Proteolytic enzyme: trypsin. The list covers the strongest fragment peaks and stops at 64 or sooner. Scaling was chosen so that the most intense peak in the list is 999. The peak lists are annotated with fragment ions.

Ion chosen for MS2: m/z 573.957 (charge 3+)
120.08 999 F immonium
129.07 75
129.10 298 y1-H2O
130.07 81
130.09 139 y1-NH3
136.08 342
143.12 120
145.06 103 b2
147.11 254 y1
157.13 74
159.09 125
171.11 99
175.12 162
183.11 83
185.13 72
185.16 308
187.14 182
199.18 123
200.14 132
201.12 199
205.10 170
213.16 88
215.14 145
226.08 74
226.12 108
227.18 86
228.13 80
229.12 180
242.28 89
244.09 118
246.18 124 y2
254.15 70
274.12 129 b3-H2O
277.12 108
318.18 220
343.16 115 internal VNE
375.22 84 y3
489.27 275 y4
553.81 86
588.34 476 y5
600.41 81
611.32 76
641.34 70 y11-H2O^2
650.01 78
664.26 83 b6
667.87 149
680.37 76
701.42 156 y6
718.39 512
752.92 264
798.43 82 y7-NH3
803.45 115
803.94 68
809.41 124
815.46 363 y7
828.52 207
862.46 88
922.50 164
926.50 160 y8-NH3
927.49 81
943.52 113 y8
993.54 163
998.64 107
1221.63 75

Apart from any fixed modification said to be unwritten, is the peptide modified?
No reportable modification.

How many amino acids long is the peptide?
15 residues.

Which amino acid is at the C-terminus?
Lysine (K)

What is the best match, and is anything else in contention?
1) GSFEENIQNLVNEVK (prob. 0.99)